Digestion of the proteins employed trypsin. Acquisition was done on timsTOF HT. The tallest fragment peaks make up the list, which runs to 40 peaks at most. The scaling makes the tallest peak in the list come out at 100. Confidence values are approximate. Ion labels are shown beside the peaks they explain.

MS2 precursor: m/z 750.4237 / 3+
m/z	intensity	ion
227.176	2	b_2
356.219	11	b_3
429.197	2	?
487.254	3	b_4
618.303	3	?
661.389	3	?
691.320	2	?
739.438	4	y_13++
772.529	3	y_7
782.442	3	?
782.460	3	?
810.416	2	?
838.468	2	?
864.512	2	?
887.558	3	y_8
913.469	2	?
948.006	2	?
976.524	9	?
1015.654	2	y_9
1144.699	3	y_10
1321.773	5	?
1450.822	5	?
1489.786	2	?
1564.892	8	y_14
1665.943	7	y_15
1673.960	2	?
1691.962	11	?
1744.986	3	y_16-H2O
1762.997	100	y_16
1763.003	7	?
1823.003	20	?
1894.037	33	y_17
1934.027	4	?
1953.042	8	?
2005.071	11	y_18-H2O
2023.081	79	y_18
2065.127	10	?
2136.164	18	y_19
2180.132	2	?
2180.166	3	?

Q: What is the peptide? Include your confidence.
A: IIEMPTSGYIEKDLSAILKK 99%

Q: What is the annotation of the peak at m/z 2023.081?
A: Peak at m/z 2023.081, assigned y_18: the last 18 residues (EMPTSGYIEKDLSAILKK), charge 1+.

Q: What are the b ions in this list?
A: b2, b3 and b4.

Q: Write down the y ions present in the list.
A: y7, y8, y9, y10, y13, y14, y15, y16, y17, y18 and y19.

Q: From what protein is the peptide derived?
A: Thioredoxin (D1632_11030, A0A3M7LDF9), residues 157 to 176 (shared; other genes: 1).